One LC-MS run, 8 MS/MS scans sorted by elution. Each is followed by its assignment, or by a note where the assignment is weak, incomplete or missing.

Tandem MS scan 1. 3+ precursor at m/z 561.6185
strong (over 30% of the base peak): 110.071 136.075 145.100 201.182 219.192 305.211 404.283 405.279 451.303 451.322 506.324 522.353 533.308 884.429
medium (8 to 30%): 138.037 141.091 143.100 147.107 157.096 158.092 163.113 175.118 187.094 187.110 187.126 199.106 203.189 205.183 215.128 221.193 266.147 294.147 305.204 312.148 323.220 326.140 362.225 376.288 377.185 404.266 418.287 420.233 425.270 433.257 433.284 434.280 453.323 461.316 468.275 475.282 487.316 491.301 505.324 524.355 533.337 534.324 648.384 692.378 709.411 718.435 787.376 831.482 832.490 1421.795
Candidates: no peptide assigned
Measured neutral mass: 1681.834 Da

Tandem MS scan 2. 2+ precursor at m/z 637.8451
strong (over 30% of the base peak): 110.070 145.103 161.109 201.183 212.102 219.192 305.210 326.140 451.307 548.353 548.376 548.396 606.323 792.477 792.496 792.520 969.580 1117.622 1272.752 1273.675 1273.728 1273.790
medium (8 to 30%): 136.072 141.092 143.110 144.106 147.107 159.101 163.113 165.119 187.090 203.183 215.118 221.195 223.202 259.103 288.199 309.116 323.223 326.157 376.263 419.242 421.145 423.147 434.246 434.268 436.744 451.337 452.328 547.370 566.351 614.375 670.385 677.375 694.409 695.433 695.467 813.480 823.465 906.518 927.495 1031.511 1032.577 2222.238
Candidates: unassigned
Measured neutral mass: 1273.676 Da

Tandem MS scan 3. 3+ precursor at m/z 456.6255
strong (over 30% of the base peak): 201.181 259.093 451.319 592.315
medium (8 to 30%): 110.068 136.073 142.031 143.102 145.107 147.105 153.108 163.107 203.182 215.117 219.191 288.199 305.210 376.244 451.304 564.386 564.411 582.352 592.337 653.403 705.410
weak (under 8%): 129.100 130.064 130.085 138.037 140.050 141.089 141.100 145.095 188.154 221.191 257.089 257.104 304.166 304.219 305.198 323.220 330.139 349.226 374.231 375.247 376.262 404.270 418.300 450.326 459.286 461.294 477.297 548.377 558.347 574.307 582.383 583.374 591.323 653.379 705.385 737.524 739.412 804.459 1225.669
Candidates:
  (+304.21)-ATDIVIK(+304.21): 0.85
Formula: C48[13C]14H110N14[15N]2O17 | Matched intensity: 22% | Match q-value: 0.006 | Measured neutral mass: 1366.855 Da | Order taken from the database: none
Ion assignments:
whole tag 305.210
b1 376.244
y1 451.319
b2-H2O 459.286
b2 477.297
y2 564.411
b3-H2O 574.307
b3 592.315
b4 705.410

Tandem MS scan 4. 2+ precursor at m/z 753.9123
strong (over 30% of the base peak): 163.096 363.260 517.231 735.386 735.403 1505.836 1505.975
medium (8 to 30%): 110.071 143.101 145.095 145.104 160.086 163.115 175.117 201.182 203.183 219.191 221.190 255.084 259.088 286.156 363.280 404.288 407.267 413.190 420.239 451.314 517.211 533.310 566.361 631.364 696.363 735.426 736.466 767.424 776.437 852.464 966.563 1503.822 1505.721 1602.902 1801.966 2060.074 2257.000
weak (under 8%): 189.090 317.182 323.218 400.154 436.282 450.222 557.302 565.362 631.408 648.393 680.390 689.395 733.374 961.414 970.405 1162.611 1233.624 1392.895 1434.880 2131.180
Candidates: none found
Measured neutral mass: 1505.810 Da

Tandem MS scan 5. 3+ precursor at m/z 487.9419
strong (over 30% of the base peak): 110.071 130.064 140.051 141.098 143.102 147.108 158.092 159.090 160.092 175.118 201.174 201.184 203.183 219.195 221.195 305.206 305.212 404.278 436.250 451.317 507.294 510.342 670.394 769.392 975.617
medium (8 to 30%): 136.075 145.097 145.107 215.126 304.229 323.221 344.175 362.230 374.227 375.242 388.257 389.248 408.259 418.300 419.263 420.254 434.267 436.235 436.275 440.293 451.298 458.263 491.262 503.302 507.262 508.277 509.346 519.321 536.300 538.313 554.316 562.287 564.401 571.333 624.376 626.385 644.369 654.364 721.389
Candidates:
  (+304.21)-MAFDEIK(+304.21): 0.85
Formula: C52[13C]14H108N14[15N]2O18S | Matched intensity: 16% | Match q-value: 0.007 | Measured neutral mass: 1460.804 Da | Order taken from the database: none
Ion assignments:
whole tag 305.212
a1 408.259
b1 436.250
y1 451.317
b2 507.294
y2 564.401
b3 654.364
b4 769.392

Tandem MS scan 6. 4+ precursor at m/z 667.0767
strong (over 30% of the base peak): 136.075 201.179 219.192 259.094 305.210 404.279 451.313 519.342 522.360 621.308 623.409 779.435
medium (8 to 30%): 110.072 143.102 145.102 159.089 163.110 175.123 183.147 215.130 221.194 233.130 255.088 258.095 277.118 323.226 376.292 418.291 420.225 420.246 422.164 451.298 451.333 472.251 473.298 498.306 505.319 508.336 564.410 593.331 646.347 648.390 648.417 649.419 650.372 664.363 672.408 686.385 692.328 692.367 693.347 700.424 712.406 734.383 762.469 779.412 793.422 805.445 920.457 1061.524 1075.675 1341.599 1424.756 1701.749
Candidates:
  (+304.21)-DGSGAIDYEEFEYMMTAK(+304.21): 0.90
Formula: C103[13C]14H177N25[15N]2O39S2 | Matched intensity: 21% | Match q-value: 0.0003 | Measured neutral mass: 2664.278 Da | Order taken from the database: G2-G4, A5-I6, Y8-E10, F11-M15
Ion assignments:
Y immonium 136.075
b1 420.246
y1 451.313
y2-NH3 505.319
y2 522.360
b4 621.308
y3 623.409
b6 805.445
b7 920.457
b10 1341.599

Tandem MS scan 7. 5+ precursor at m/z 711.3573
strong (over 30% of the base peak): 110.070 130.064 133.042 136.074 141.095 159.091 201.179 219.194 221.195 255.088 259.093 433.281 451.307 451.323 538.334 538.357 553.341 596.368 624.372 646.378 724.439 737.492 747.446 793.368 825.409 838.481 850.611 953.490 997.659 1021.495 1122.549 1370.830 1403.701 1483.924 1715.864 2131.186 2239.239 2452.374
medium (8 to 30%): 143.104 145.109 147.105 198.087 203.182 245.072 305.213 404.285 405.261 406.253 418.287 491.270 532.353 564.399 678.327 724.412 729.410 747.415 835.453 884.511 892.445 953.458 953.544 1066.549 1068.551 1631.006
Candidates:
  (+304.21)-TFAVDETSVSGYIYHHLLGHEVEVQMMR: 0.90
Formula: C151[13C]7H242N41[15N]O47S2 | Matched intensity: 19% | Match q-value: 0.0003 | Measured neutral mass: 3551.750 Da | Order taken from the database: V4-D5, E6-T7, S8-Y14, H15-H20, E23-R28
Ion assignments:
H immonium 110.070
Y immonium 136.074
whole tag 305.213
b1 406.253
b2 553.341
a3 596.368
b3 624.372
y6 793.368
b5 838.481
y7 892.445
y8 1021.495
b7 1068.551
y14 1715.864

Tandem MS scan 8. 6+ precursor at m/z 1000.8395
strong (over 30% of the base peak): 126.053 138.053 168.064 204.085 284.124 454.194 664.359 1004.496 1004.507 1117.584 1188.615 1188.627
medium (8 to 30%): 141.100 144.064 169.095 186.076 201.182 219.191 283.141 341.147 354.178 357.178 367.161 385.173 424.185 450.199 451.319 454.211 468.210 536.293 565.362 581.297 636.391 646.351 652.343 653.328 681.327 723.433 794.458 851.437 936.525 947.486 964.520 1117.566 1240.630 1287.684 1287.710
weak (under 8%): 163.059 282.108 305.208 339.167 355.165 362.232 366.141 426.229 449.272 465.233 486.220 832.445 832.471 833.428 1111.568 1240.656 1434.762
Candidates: no confident match
Measured neutral mass: 5998.993 Da

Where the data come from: organism=Arachis hypogaea. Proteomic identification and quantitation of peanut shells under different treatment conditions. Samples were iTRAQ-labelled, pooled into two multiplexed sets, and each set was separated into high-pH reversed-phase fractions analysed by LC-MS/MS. Experimental condition: run type: fraction series; material: shell; extract: high-pH reversed-phase peptide fraction; itraq channels: mixed treatment conditions. The proteins had been digested by trypsin. Instrument | TripleTOF 5600.